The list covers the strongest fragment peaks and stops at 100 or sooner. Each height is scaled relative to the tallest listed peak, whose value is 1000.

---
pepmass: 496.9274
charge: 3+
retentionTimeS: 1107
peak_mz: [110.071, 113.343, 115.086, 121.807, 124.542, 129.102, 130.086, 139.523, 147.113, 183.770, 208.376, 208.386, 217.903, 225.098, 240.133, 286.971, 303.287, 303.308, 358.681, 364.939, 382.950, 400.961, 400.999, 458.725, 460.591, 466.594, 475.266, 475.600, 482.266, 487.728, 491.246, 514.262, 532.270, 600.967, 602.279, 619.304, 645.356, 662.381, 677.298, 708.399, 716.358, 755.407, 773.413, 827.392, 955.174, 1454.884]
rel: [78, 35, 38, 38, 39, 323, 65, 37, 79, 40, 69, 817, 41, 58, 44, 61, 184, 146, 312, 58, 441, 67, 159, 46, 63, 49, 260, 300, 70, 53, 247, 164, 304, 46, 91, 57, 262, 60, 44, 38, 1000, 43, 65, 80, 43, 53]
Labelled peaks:
| m/z | ion |
|---|---|
| 147.113 | y1 |
| 491.246 | y4 |
| 619.304 | y5 |
| 716.358 | y6 |
| 358.681 | y6^2+ |
| 532.270 | b5 |
| 645.356 | b6 |
| 773.413 | b7 |
| 129.102 | y1-H2O |
| 130.086 | y1-NH3 |
| 602.279 | y5-NH3 |
| 827.392 | y7-NH3 |
| 240.133 | b2-NH3 |
| 514.262 | b5-H2O |
| 755.407 | b7-H2O |
Possible identities:
#1 KQTSSLQPQSQEK: near certain
Chemical formula: C61H105N19O24; Matched intensity: 47%; Bonds covered: 6 of 12; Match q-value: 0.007; Observed mass: 1487.760 Da

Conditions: The sample comes from Mus musculus. Cleavage enzyme: trypsin. Spectra were acquired by HCD fragmentation.